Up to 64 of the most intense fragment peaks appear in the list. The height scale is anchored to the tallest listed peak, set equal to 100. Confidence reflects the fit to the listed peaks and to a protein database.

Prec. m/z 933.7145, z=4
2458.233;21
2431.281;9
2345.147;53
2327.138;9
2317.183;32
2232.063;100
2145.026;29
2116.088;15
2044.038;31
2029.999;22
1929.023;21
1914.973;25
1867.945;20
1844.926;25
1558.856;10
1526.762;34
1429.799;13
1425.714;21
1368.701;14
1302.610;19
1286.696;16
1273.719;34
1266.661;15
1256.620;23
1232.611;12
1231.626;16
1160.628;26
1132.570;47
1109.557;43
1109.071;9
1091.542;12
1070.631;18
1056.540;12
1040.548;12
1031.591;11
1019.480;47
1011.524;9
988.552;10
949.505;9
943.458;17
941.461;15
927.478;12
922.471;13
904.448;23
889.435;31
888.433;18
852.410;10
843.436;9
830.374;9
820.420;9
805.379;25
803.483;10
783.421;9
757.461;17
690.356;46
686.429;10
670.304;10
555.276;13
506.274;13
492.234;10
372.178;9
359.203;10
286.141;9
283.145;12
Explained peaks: y8+ at 690.356, y9+ at 805.379, y17++ at 820.420, b9-H2O+ at 852.410, y10+ at 904.448, y19++ at 922.471, b10+ at 941.461, y11+ at 1019.480, b12-H2O+ at 1109.557, y12+ at 1132.570, y13+ at 1231.626, b13-H2O+ at 1256.620, y14+ at 1368.701, y15+ at 1425.714, y16+ at 1526.762, y20+ at 1914.973, y21+ at 2029.999, y22+ at 2145.026, y23+ at 2232.063, y24-H2O+ at 2327.138, y24+ at 2345.147, y25+ at 2458.233
Leading candidate: LGTPDDVTAAVSFLLSDDAGFITGHVLDVDGGSSLGGR
Chance of being right: 90%
Competing matches: nothing close
Mods: none
Formula: C162H255N43O58
Precursor mass error: -1.0 ppm
Bonds covered: 18 of 37
Protein match: 3-oxoacyl-[acyl-carrier-protein] reductase FabG1 (fabG1, A0ABY3YS77)
Residues: 202-239
Protein's organism: Streptomyces rimosus
Residues the ladder does not order: L1-A10, V11-F13, G20-F21, G31-R38

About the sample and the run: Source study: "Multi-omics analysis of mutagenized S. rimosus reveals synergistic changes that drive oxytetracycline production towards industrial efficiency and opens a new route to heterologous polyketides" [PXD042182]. Organism: Streptomyces rimosus subsp. rimosus. Sample conditions: material: cells. The sample was digested using trypsin. Tandem mass spectra were obtained on Q Exactive HF. Note that fragments of known charge are reported as if singly charged.